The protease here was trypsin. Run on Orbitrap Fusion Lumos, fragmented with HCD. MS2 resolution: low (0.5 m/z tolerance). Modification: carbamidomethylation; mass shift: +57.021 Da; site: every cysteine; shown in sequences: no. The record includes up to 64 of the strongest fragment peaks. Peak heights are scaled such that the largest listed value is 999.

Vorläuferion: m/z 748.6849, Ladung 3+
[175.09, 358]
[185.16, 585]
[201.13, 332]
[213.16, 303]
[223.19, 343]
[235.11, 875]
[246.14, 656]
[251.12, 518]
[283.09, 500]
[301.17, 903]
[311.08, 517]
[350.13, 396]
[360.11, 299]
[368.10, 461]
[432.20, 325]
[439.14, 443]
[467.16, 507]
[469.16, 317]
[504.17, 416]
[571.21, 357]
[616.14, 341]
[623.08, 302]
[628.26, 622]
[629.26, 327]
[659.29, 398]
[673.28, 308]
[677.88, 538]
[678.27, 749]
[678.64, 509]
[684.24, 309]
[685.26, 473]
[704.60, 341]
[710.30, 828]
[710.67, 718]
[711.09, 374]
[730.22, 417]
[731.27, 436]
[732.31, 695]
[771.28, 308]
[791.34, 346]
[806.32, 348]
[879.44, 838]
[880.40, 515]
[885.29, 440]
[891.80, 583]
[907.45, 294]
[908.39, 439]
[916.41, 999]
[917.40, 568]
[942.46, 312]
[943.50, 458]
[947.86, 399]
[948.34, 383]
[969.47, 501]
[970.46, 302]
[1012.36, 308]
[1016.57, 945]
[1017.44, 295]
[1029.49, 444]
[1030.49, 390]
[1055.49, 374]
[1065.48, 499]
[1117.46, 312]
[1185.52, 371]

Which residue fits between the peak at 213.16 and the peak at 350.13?
A gap of 136.97 fits histidine (H), residue mass 137.06.

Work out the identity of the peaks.
a2 = 185.16, b2 = 213.16, y2 = 246.14, b3 = 350.13, y4 = 504.17, y6 = 732.31, y7 = 879.44, y7 isotope = 880.40, b7 = 885.29, y14^2 = 891.80, y15^2 = 947.86, y8 or y16^2 = 1016.57, y17^2 = 1065.48, y9 = 1117.46

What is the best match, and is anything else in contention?
DPHLCDFLETHFLDEEVK
Estimated probability: 99%

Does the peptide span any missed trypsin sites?
Zero missed sites.

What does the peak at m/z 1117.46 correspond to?
The ion y9 accounts for m/z 1117.46: the last 9 residues (THFLDEEVK), charge 1+.

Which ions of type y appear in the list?
y2, y4, y6, y7, y9, y14, y15 and y17.